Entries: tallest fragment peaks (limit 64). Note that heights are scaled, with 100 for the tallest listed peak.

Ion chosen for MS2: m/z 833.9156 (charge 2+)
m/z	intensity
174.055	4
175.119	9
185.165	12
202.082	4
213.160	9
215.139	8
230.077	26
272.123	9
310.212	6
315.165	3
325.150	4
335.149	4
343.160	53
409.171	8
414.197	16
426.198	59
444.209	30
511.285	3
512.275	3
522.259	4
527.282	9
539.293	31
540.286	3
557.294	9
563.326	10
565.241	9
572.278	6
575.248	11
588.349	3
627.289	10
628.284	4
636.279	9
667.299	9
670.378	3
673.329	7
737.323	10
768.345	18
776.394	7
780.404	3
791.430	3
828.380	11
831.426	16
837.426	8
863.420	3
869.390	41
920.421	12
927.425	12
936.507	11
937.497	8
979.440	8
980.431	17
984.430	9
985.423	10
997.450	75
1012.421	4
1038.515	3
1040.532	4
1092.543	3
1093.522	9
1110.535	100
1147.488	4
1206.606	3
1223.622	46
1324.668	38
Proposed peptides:
1) NDLTIIQTTQGFC(+57.02)R, very high
Calculated monoisotopic mass: 1665.8145 Da
Matched intensity: 63%
Backbone bonds with an ion: 10 of 13
Protein's organism: Homo sapiens
Order taken from the database: N1-D2, Q10-F12
Peak assignments: 175.119 y(1) | 202.082 a(2) | 215.139 int LT | 230.077 b(2) | 315.165 a(3) | 325.150 b(3)-H2O | 335.149 y(2) | 343.160 b(3) | 426.198 b(4)-H2O | 444.209 b(4) | 557.294 b(5) | 667.299 y(5) | 670.378 b(6) | 768.345 y(6) | 869.390 y(7) | 979.440 y(8)-H2O | 980.431 y(8)-NH3 | 997.450 y(8) | 1110.535 y(9) | 1223.622 y(10) | 1324.668 y(11)

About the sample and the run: The specimen is from Homo sapiens. Experimental condition: strain: NB4; material: cells; medium: RPMI-1640; method: label-free nanoLC-MS/MS, Q Exactive, Top10 HCD. The fragments were produced by HCD.